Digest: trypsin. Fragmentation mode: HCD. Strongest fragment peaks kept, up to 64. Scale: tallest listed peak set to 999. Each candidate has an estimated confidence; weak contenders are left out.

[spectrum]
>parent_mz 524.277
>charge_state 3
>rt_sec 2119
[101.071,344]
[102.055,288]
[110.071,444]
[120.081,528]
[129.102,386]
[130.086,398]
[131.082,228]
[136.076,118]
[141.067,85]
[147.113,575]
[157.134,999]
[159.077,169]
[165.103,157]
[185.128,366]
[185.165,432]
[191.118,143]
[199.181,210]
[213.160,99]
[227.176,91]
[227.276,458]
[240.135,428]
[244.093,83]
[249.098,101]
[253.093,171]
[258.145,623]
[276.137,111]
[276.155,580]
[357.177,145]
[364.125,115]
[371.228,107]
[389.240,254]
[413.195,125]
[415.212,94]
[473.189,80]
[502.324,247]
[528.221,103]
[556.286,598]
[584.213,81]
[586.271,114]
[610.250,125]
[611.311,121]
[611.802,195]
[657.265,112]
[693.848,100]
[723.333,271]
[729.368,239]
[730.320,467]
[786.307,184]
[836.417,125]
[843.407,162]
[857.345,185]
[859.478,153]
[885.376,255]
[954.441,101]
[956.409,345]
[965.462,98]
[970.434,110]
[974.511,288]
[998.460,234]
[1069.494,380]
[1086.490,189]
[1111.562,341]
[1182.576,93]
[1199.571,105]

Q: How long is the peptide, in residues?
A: The peptide is 13 residues long.

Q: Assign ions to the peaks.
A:
y1 +K 147.113
y2 +E 276.155
y3 +I 389.240
y4 +L 502.324
y7 +EEV 859.478
y8 +D 974.511
y9 +H 1111.562
y9(2+) 556.286
y11(2+) +FQ 693.848
y12(2+) +A 729.368
b2 +LA 185.128
b8 970.434
b9 +V 1069.494
b10 +L 1182.576
y1-H2O 129.102
y1-NH3 130.086
y2-H2O 258.145
y3-H2O 371.228
y10-H2O(2+) 611.311
y10-NH3(2+) 611.802
a2 157.134
internal-VL-CO 185.165
internal-LI-CO 199.181
internal-VL 213.160
internal-LI 227.176
internal-HD 253.093
internal-FQ 276.137
internal-FQH 413.195
internal-DEEV 473.189
internal-FQHD 528.221
immonium Q 101.071
immonium E 102.055
immonium H 110.071
immonium F 120.081

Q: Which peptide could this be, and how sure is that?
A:
* LAFQHDEEVLIEK - 0.99

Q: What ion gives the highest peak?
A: The ion a2 gives the peak at m/z 157.134; it corresponds to the first 2 residues (LA), charge 1+, minus CO.

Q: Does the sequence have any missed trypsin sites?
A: No missed cleavages.

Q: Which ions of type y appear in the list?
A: y1, y2, y3, y4, y7, y8, y9, y11 and y12.